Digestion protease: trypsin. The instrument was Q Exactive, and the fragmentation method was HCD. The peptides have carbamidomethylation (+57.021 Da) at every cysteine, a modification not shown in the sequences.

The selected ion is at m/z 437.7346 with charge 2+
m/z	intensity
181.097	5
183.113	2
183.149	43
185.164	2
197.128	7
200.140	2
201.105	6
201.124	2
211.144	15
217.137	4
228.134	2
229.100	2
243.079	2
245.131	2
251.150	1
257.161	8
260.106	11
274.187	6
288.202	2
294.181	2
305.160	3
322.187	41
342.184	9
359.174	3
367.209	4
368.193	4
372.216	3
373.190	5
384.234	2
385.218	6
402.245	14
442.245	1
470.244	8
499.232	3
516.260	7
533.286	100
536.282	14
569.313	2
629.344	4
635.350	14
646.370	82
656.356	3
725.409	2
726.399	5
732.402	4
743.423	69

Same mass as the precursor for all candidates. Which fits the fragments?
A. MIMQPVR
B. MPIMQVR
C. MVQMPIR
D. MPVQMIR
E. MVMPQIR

Result: B, MPIMQVR.

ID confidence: 99%
Ions assigned:
274.19,y2
402.25,y3
533.29,y4
646.37,y5
743.42,y6
372.22,y6^2
229.10,b2
342.18,b3
257.16,y2-NH3
384.23,y3-H2O
385.22,y3-NH3
516.26,y4-NH3
629.34,y5-NH3
726.40,y6-NH3
201.11,a2
183.15,PI-CO internal
200.14,QV-CO internal
211.14,PI internal
217.14,IM-CO internal
228.13,QV internal
245.13,IM internal
260.11,MQ internal
359.17,MQV internal
373.19,IMQ internal
470.24,PIMQ internal
569.31,PIMQV internal